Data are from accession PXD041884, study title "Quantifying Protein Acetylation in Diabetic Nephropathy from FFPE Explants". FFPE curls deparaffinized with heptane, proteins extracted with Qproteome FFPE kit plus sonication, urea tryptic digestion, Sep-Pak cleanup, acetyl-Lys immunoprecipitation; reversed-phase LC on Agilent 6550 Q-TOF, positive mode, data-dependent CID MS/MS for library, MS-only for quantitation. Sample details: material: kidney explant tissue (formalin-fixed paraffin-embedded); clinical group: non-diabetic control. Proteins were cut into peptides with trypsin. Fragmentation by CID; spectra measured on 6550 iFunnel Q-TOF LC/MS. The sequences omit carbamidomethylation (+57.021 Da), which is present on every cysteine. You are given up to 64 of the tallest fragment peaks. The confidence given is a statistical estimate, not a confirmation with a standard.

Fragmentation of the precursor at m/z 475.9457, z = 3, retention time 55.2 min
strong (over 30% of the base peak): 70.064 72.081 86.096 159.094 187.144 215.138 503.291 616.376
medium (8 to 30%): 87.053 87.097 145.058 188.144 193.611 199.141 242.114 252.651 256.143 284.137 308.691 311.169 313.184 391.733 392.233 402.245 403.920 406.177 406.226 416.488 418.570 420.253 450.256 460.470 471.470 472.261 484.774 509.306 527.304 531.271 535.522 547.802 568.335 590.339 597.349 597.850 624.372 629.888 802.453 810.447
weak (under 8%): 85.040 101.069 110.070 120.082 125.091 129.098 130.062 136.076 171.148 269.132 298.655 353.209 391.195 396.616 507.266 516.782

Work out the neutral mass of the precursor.
M = (m/z − 1.00728) × 3 = 1424.815 Da.

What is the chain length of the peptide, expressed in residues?
Residues: 12.

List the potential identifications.
TLVVNPWLTQVR
Confidence: 0.99

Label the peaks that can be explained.
ion	m/z
imm. P	70.064
imm. V	72.081
imm. L/I	86.096
imm. N	87.053
imm. Q	101.069
int. VV-CO	171.148
a2	187.144
int. VV	199.141
b2	215.138
int. PW-CO	256.143
int. PW	284.137
y5²⁺	308.691
int. VNP	311.169
int. VVN	313.184
y3	402.245
y7²⁺	450.256
y4	503.291
b5-H2O	509.306
y9-H2O²⁺	547.802
y5	616.376
b6	624.372
y6	802.453
b7	810.447

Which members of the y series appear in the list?
y3, y4, y5, y6 and y7.

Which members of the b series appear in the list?
b2, b6 and b7.